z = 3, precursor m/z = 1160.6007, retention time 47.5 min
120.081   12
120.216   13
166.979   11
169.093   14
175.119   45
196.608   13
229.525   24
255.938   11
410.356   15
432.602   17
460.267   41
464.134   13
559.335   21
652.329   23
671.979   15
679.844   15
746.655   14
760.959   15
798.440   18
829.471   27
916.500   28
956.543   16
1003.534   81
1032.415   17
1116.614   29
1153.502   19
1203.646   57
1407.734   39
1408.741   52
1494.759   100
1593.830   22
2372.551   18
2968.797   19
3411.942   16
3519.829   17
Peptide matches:
1. ESGPSLVKPSQTLSLTC(+57.02)TVSGFSLSSNGVVWVR	0.90
Modified residues: carbamidomethylation on C17 | Intensity explained: 66%
Peak assignments: imm F (120.081), y1 (175.119), y3 (460.267), y4 (559.335), b7-18 (652.329), b8 (798.440), y7 (829.471), y8 (916.500), y9 (1003.534), y10 (1116.614), y11 (1203.646), y13 (1407.734), y13 isotope (1408.741), y14 (1494.759), y15 (1593.830)

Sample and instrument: Digestion enzyme: trypsin. The mass spectrometer was Q Exactive.